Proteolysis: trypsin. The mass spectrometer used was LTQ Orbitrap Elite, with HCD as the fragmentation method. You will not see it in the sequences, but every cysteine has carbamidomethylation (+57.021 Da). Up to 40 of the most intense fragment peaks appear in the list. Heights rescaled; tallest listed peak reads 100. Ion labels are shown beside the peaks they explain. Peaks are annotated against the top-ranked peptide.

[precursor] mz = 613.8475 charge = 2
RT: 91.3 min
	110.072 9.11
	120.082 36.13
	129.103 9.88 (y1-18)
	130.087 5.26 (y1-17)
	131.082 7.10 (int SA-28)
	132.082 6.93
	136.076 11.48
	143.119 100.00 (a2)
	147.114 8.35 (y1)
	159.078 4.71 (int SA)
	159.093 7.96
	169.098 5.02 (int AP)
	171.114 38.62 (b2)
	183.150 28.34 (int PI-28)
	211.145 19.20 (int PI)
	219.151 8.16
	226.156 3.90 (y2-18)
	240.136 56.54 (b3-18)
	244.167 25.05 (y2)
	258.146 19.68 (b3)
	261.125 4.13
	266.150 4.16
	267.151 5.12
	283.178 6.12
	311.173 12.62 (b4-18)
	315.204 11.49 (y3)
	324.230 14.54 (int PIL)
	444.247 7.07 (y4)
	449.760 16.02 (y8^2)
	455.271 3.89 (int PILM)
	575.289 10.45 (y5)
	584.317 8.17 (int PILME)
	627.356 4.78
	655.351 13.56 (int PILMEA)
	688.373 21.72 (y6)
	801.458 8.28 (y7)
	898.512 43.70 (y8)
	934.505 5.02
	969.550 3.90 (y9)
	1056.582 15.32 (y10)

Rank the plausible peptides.
GISAPILMEAPK (confident)